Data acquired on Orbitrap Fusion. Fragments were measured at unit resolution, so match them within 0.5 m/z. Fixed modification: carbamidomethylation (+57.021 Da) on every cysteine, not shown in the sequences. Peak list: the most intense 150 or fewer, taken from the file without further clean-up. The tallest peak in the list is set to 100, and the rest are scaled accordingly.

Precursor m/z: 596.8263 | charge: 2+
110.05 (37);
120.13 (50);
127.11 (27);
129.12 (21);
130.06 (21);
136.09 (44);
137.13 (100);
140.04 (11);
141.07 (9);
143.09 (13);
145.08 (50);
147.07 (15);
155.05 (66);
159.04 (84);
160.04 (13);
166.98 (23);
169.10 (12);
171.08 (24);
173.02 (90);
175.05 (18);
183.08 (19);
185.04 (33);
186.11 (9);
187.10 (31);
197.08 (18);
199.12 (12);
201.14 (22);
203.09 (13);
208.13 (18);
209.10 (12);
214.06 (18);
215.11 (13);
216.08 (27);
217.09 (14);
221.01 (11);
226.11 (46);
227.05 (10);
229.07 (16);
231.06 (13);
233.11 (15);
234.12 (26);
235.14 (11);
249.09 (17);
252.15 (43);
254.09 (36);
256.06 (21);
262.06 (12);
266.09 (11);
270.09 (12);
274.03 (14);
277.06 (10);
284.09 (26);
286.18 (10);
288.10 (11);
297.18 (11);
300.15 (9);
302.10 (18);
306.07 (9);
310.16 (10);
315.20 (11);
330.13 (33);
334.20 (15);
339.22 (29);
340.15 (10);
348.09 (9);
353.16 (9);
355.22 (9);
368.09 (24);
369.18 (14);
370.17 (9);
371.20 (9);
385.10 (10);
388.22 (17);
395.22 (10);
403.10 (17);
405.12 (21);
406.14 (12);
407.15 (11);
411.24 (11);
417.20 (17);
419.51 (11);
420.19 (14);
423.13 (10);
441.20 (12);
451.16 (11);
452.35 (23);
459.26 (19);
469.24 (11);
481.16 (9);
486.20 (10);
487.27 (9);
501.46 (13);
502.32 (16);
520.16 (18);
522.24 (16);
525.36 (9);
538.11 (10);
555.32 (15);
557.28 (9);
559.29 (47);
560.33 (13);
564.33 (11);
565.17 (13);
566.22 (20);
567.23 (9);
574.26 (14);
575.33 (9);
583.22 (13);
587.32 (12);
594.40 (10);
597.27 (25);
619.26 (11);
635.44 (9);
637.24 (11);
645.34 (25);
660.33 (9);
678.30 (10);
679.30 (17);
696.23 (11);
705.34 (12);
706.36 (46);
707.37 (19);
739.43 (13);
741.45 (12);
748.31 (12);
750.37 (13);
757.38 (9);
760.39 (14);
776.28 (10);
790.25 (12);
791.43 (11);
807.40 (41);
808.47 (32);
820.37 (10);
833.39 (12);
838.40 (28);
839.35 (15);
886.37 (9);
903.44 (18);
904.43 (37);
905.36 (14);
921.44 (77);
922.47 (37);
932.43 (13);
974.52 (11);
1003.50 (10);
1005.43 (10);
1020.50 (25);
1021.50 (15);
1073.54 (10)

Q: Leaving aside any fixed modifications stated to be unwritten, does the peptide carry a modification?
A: Yes: a heavy SILAC label on K11.

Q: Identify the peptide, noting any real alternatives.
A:
- ATVNTFGYIAK[+8.0142]: almost certain, 99%

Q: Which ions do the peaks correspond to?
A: 137.13 [y(1)-H2O]; 173.02 [b(2)]; 921.44 [y(8)]; 155.05 [y(1)]; 120.13 [imm F]; 145.08 [a(2)]; 559.29 [y(5)]; 706.36 [y(6)]; 226.11 [y(2)]; 136.09 [imm Y]; 807.40 [y(7)]; 922.47 [y(8) 13C]; 254.09 [b(3)-H2O]; 339.22 [y(3)]; 1020.50 [y(9) or b(10)-H2O]; 707.37 [y(6) 13C]; 208.13 [y(2)-H2O]; 502.32 [y(4)]; 560.33 [y(5) 13C]; 469.24 [b(5)-H2O]

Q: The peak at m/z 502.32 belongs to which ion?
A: The signal at m/z 502.32 corresponds to y(4), namely the last 4 residues (YIAK), charge 1+.

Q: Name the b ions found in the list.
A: b2.